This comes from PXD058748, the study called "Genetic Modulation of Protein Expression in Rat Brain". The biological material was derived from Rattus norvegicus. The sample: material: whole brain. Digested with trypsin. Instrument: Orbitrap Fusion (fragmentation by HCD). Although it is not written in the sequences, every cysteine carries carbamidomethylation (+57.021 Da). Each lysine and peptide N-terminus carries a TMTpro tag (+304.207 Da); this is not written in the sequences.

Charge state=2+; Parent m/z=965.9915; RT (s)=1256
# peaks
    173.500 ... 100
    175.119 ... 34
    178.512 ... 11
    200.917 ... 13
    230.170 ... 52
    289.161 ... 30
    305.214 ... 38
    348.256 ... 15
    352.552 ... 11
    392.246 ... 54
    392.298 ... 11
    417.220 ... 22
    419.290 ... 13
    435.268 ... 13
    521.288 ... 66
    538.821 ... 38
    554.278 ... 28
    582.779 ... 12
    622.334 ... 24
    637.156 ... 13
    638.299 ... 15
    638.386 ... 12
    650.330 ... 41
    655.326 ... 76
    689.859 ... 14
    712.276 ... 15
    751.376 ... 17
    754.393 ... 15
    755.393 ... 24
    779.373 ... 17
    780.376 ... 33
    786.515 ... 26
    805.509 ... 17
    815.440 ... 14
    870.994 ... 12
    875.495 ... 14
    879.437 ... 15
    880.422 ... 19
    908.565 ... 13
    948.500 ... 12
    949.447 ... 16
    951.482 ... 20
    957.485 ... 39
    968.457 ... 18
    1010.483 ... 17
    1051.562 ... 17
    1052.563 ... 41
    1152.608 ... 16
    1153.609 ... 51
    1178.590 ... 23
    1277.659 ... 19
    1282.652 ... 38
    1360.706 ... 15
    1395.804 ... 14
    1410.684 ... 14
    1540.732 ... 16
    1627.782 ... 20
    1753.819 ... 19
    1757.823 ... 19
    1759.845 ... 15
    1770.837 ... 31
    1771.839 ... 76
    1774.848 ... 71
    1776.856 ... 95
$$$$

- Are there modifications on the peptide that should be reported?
  No, there is none to report.

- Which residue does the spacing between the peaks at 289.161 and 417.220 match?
  The gap equals 128.059 and corresponds to glutamine (Q), which has a residue mass of 128.059.

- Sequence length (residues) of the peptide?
  Length: 14 residues.

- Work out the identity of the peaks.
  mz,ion
175.119,y1 +R
289.161,y2 +N
417.220,y3 +Q
554.278,y4 +H
655.326,y5 +T
754.393,y6 +V
1051.562,y9 +SPL
1152.608,y10 +T
1410.684,y12 +EE
392.246,b1 +S
521.288,b2 +E
650.330,b3 +E
779.373,b4 +E
880.422,b5 +T
638.299,y5-NH3
949.447,b6-H2O
622.334,a3
751.376,a4
957.485,precursor-NH3(2+)
305.214,tag ion

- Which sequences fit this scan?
  SEEETSPLVTHQNR
Confidence: 99%

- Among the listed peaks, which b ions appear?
  b1, b2, b3, b4 and b5.

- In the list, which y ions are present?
  y1, y2, y3, y4, y5, y6, y9, y10 and y12.

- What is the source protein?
  Amino acid transporter (Slc1a4, A6JQ21), residues 499 to 512.